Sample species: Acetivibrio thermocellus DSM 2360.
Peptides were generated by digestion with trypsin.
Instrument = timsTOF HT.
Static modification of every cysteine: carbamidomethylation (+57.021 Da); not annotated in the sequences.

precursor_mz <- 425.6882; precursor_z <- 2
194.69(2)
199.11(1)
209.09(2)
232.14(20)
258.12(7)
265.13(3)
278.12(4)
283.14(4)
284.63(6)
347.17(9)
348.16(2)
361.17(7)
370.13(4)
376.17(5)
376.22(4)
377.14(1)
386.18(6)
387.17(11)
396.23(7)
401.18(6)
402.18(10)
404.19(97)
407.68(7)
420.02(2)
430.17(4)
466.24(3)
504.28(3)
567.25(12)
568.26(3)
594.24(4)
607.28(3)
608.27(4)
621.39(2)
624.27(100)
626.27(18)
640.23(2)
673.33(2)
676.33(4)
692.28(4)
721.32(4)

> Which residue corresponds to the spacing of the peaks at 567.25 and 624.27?
The separation is 57.02, consistent with glycine (G) at residue mass 57.02.

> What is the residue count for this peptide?
Residues: 8.

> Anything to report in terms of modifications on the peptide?
Yes, namely deamidation on N6.

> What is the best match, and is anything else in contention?
EPGYGN(deam)GR
Confidence: near certain

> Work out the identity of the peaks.
ion	m/z
a2+	199.11
b2-H2O+	209.09
y2+	232.14
y3+	347.17
y7++	361.17
y4+	404.19
y5+	567.25
y6+	624.27
y7+	721.32

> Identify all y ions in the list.
y2, y3, y4, y5, y6 and y7.

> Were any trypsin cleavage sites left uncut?
Zero.